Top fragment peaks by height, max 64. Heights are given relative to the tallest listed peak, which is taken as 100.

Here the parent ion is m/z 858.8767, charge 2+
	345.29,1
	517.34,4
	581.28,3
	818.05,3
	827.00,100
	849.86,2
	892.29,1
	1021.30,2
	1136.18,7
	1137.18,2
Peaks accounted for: 581.28 (y4); 892.29 (b6); 1021.30 (b7); 1136.18 (b8); 517.34 (a3); 849.86 (p-H2O++); 1137.18 (b8 isotope)
Interpretation: [TMT6plex]-DLSMSEEDQMM[Oxidation]R
Confidence: possible
Not ruled out: [TMT6plex]-DLSMSEEDQM[Oxidation]MR - possible
The fragments leave the site open.
Neutral mass: 1715.739 Da

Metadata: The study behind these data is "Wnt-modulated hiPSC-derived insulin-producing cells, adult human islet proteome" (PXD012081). Material from Homo sapiens was analysed. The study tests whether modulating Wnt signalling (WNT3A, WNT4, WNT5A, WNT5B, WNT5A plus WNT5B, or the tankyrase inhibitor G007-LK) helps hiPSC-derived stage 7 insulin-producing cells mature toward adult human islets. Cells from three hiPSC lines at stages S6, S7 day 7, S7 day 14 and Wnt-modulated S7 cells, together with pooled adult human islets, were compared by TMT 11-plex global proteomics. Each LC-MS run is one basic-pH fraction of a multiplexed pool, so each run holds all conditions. Recorded for this sample: run type: fraction series; material: hiPSC-derived pancreatic endocrine cells and adult pancreatic islets (mixed in TMT pool); extract: basic pH reversed-phase peptide fraction. Protein cleavage by trypsin. Fragmentation: CID; instrument: Orbitrap Fusion. MS2 resolution: low (0.5 m/z tolerance).